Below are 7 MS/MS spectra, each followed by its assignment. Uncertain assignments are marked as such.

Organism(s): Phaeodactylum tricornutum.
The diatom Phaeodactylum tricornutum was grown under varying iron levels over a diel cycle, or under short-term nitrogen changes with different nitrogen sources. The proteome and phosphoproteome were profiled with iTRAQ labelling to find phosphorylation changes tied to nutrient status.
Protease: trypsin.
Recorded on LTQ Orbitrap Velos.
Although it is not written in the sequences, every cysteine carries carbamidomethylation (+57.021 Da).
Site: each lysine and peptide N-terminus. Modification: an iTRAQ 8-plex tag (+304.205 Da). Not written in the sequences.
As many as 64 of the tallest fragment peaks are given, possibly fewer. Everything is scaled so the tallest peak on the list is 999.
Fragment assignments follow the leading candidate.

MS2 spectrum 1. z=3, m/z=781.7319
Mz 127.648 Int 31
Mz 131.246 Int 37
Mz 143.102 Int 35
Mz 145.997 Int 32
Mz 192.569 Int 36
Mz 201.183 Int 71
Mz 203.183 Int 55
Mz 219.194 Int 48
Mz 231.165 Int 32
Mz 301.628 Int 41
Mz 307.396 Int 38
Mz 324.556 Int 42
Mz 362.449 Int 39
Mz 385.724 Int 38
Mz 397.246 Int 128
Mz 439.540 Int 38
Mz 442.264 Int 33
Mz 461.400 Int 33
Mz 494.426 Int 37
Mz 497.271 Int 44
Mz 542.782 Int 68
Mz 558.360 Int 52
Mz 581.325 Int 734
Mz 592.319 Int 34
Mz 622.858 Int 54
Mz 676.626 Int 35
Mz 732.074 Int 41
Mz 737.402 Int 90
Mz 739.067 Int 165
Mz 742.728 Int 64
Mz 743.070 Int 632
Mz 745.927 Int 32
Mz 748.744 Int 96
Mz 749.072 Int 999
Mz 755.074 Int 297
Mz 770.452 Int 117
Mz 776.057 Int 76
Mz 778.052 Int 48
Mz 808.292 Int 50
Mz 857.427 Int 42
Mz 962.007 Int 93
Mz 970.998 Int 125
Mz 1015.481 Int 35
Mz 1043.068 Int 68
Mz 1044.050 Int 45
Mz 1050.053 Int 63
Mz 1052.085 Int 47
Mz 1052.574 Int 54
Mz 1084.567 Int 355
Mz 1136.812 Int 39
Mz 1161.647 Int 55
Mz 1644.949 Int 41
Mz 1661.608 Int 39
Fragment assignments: y4²⁺ at 397.246, y8 at 1161.647, y8²⁺ at 581.325, b2 +PR at 558.360, b4 +PD at 770.452, b4²⁺ at 385.724, y9-H3PO4²⁺ at 622.858, b8-H3PO4 at 1084.567, b8-H3PO4²⁺ at 542.782, p-H3PO4³⁺ at 749.072, p-NH3³⁺ at 776.057
What it could be:
1) PRPDGSST(+79.97)PAAEGERK, 0.75
2) PRPDGS(+79.97)STPAAEGERK, 0.05
3) PRPDGSS(+79.97)TPAAEGERK, 0.05
From protein: Triosephosphate isomerase (PTTT1_LOCUS40567, A0A8J9T2Y1)
Protein's organism: Phaeodactylum tricornutum

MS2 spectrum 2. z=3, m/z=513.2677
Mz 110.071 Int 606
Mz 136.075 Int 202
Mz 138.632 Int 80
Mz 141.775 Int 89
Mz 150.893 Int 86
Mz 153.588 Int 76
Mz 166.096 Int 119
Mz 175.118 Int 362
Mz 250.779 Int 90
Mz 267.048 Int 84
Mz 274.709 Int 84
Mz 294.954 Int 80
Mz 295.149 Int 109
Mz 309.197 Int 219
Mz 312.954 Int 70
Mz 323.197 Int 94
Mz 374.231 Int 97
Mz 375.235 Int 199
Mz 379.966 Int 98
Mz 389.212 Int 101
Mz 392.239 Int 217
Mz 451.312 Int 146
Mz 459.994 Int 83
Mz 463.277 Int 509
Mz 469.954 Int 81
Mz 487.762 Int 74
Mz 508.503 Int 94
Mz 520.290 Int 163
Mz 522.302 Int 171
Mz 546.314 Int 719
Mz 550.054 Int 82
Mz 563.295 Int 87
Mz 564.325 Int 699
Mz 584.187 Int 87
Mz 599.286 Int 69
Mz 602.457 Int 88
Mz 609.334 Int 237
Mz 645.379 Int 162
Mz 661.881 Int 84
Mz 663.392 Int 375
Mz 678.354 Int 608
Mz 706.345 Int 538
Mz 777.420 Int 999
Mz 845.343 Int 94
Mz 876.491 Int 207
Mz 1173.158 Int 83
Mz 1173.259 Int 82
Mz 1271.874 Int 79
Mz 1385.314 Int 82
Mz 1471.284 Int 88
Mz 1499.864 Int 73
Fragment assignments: y1 +R at 175.118, y3 +SL at 375.235, y4 +F at 522.302, y5 +S at 609.334, b1 +S at 392.239, b2 +A at 463.277, b3 +T at 564.325, b4 +V at 663.392, y6-H3PO4 at 678.354, y7-H3PO4 at 777.420, y7-H3PO4²⁺ at 389.212, y8-H3PO4 at 876.491, b3-H2O at 546.314, b4-H2O at 645.379
What it could be:
1) SATVVS(+79.97)SFSLR, 0.95
Mods: phosphorylation on S6
Calculated mass: 1536.7856 Da
From protein: non-specific serine/threonine protein kinase (PHATRDRAFT_44947, B7FW74)
Protein's organism: Phaeodactylum tricornutum

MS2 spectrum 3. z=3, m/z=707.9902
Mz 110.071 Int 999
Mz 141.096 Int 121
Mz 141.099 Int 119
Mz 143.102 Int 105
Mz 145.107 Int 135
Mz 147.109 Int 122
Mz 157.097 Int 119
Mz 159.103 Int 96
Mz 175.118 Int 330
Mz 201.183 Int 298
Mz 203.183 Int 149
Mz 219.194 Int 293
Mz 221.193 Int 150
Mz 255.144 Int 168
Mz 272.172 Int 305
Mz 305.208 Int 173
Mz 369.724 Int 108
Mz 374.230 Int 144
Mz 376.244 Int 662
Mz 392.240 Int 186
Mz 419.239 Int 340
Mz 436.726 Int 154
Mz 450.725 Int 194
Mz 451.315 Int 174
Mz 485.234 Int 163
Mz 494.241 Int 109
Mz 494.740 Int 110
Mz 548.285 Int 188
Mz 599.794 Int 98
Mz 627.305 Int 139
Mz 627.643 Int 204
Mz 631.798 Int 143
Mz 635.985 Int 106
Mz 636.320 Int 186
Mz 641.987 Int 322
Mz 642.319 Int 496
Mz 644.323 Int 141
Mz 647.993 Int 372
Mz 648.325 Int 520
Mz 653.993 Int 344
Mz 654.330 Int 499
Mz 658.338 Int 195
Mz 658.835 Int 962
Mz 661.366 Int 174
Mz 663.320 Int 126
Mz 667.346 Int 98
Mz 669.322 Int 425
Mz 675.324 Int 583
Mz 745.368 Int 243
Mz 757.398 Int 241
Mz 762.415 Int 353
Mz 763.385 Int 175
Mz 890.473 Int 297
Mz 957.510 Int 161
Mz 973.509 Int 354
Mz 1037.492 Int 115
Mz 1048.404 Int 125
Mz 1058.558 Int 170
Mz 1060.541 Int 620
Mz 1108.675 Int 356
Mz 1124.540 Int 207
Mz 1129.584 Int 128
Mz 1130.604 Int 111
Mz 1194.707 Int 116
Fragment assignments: y1 +R at 175.118, y2 +P at 272.172, y3 +F at 419.239, y4 +E at 548.285, y5 +L at 661.366, y6 +T at 762.415, y7 +Q at 890.473, y9 +SM(+15.99) at 1124.540, b1 +S at 392.240, y2-NH3 at 255.144, y8-CH4SO at 973.509, y9-CH4SO at 1060.541, b4-NH3 at 663.320, b5-H3PO4 at 763.385, b6-H3PO4²⁺ at 450.725, b7-H3PO4²⁺ at 494.241, b9-H3PO4²⁺ at 631.798, p-H3PO4³⁺ at 675.324, immonium H at 110.071, b7-H3PO4²⁺ iso1 at 494.740
What it could be:
1) SSSNT(+79.97)HSM(+15.99)QTLEFPR, 0.40
2) SS(+79.97)SNTHSM(+15.99)QTLEFPR, 0.25
3) SSS(+79.97)NTHSM(+15.99)QTLEFPR, 0.20
4) S(+79.97)SSNTHSM(+15.99)QTLEFPR, 0.10
From protein: Uncharacterized protein (PHATRDRAFT_34059, B7FUL7)
Protein's organism: Phaeodactylum tricornutum

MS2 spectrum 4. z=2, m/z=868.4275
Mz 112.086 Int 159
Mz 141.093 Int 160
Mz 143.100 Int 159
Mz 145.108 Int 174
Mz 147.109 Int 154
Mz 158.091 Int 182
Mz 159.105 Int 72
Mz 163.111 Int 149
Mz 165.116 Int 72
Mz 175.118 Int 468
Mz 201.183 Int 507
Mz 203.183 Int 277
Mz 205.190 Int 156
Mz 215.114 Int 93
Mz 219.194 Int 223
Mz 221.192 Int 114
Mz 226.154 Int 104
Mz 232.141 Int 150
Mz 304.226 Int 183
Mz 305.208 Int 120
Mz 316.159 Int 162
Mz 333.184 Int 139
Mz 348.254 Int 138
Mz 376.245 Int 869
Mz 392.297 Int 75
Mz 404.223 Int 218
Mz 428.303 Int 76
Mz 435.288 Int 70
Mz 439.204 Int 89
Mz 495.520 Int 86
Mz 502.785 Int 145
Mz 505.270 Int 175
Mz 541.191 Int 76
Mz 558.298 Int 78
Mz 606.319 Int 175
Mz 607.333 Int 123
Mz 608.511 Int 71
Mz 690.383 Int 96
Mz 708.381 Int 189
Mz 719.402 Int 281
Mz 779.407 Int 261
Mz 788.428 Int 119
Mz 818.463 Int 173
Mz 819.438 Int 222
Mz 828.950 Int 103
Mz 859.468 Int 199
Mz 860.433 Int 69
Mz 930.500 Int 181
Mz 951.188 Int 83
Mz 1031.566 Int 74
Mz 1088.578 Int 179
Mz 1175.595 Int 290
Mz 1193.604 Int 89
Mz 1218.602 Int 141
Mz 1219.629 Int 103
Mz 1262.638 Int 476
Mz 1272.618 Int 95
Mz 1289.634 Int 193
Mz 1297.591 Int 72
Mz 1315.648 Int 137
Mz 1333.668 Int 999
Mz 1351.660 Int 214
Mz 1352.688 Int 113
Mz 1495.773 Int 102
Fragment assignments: y1 +R at 175.118, y2 +G at 232.141, y3 +T at 333.184, y4 +A at 404.223, y5 +T at 505.270, y6 +T at 606.319, y7 +I at 719.402, b1 +A at 376.245, b4 +SSG at 607.333, b5 +T at 708.381, b6 +A at 779.407, y1-NH3 at 158.091, y2-NH3 at 215.114, y3-NH3 at 316.159, y8-H3PO4 at 788.428, y9-H3PO4 at 859.468, y10-H3PO4 at 930.500, y12-H3PO4 at 1088.578, y13-H3PO4 at 1175.595, y14-H3PO4 at 1262.638, a1 at 348.254, a2 at 435.288, p-H3PO4²⁺ at 819.438, immonium R-NH3 at 112.086
What it could be:
1) ASSGTAAS(+79.97)ITTATGR, 0.99
Mods: phosphorylation on S8
Calculated mass: 1734.8456 Da
From protein: LRRK2 ARM repeat domain-containing protein (PTTT1_LOCUS55057, A0A8J9XDN0)
Protein's organism: Phaeodactylum tricornutum

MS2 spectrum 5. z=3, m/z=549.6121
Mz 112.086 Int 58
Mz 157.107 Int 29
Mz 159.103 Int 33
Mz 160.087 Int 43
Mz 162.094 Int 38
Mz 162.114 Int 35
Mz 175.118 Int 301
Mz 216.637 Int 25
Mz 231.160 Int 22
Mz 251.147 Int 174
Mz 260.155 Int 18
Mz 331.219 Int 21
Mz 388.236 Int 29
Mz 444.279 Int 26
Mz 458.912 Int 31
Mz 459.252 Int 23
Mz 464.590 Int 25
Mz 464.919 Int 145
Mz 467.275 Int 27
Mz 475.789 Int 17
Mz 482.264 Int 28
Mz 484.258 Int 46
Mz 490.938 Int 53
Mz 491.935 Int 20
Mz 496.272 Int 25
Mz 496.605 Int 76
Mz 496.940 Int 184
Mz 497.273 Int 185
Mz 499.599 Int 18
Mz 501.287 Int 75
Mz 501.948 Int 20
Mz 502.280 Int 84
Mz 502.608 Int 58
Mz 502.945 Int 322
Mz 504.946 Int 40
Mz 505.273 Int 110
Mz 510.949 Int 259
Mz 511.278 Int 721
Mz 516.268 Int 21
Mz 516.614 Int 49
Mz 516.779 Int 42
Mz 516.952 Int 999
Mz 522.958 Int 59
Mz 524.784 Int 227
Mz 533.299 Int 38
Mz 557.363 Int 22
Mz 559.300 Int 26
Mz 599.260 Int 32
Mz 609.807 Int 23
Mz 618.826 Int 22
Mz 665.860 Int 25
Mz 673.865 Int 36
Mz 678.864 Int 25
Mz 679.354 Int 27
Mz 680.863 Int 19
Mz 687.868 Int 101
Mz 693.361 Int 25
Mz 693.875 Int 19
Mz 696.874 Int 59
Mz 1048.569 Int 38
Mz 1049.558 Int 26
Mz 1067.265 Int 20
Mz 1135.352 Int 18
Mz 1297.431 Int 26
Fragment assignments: y1 +R at 175.118, y2 +R at 331.219, y3²⁺ +T at 216.637, y4 +S(+79.97) at 599.260, b1²⁺ +R at 231.160, b4²⁺ +LSN at 388.236, b6²⁺ +GT at 467.275, b7 +D at 1048.569, b7²⁺ at 524.784, y1-H2O at 157.107, y4-H3PO4 at 501.287, y4-H3PO4²⁺ at 251.147, b2-NH3 at 557.363, b7-NH3²⁺ at 516.268, b8-H3PO4²⁺ at 559.300, b10-H3PO4²⁺ at 687.868, p-H3PO4³⁺ at 516.952, immonium R-NH3 at 112.086
What it could be:
1) RLSNGTDS(+79.97)TRR, 0.95
Mods: phosphorylation on S8
Calculated mass: 1645.8204 Da

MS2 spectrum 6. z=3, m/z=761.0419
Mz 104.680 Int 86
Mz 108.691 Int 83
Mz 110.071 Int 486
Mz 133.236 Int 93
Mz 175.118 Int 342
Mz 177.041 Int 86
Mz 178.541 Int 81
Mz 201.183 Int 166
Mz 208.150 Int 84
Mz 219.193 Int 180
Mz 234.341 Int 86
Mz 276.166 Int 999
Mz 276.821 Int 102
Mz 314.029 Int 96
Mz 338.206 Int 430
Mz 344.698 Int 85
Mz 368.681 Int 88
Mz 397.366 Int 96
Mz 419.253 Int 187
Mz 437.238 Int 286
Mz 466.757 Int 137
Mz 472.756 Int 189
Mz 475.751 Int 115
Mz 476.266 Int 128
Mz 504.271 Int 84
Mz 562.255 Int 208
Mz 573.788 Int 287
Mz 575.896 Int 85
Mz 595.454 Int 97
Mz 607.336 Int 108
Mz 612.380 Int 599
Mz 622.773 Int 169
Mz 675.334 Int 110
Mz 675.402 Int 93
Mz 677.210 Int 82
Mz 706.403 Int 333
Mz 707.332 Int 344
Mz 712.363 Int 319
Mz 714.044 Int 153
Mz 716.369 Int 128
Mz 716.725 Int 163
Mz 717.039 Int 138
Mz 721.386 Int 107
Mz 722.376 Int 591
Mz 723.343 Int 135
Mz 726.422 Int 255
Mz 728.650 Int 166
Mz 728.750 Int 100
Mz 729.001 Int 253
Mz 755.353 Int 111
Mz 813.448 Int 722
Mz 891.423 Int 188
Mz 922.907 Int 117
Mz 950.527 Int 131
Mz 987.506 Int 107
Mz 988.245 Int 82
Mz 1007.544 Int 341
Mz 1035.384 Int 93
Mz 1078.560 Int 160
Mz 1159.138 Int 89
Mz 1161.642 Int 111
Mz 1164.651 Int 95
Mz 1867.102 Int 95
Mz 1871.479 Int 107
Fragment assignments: y1 +R at 175.118, y6 at 612.380, y7 +N at 726.422, y8 +S at 813.448, y9 +H at 950.527, y10 +G at 1007.544, y10²⁺ at 504.271, y11 +A at 1078.560, b1 +N at 419.253, b3 +ST at 607.336, b4 +V at 706.403, y9-H2O²⁺ at 466.757, immonium H at 110.071
What it could be:
1) NSTVT(+79.97)TNTAGHSNPVVAAR, 0.50
2) NSTVTT(+79.97)NTAGHSNPVVAAR, 0.25
3) NSTVTTNT(+79.97)AGHSNPVVAAR, 0.15
From protein: Uncharacterized protein (PHATRDRAFT_49072, B7G9E2)
Protein's organism: Phaeodactylum tricornutum

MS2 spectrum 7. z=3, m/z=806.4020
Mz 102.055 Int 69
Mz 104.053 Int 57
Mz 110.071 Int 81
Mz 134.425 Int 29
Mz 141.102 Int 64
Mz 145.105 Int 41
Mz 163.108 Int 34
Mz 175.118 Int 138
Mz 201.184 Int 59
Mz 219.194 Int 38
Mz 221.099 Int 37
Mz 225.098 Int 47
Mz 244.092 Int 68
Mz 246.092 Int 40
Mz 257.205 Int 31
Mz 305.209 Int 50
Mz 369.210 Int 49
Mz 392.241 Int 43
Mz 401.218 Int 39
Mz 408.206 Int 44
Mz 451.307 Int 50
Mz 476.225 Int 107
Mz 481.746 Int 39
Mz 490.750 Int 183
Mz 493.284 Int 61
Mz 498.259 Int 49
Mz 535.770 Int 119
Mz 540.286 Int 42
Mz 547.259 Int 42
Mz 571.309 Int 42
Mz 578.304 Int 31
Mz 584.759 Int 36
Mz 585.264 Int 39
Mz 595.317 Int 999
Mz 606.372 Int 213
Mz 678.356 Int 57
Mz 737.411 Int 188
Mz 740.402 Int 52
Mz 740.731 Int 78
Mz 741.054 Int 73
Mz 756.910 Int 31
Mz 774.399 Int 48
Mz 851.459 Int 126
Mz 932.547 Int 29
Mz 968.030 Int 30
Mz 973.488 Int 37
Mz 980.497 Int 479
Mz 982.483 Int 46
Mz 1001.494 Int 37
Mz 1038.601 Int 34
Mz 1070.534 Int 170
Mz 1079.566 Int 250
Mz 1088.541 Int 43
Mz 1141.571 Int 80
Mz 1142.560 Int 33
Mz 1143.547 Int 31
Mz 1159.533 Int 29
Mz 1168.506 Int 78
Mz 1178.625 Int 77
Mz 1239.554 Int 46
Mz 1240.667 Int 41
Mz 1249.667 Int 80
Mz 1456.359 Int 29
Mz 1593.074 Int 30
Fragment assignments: y1 +R at 175.118, y3 +PE at 401.218, y4 +P at 498.259, y5 +P at 595.317, y10 at 1168.506, y10²⁺ at 584.759, y11 +A at 1239.554, b1 +S at 392.241, b2 +T at 493.284, b3 +L at 606.372, b4 +M at 737.411, b5 +N at 851.459, b6 +E at 980.497, b7 +V at 1079.566, b8 +V at 1178.625, b9 +A at 1249.667, y6-H3PO4 at 678.356, y7-H3PO4²⁺ at 408.206, y9-H3PO4 at 973.488, y10-H3PO4 at 1070.534, y10-H3PO4²⁺ at 535.770, y11-H3PO4 at 1141.571, SH internal at 225.098, NE internal at 244.092, immonium E at 102.055, immonium M at 104.053, immonium H at 110.071, cleaved tag at 305.209, y10²⁺ iso1 at 585.264
What it could be:
1) STLMNEVVAPASHT(+79.97)PPPER, 0.95
Mods: phosphorylation on T14
Calculated mass: 2416.1765 Da
From protein: Uncharacterized protein (PHATRDRAFT_48657, B7G810)
Protein's organism: Phaeodactylum tricornutum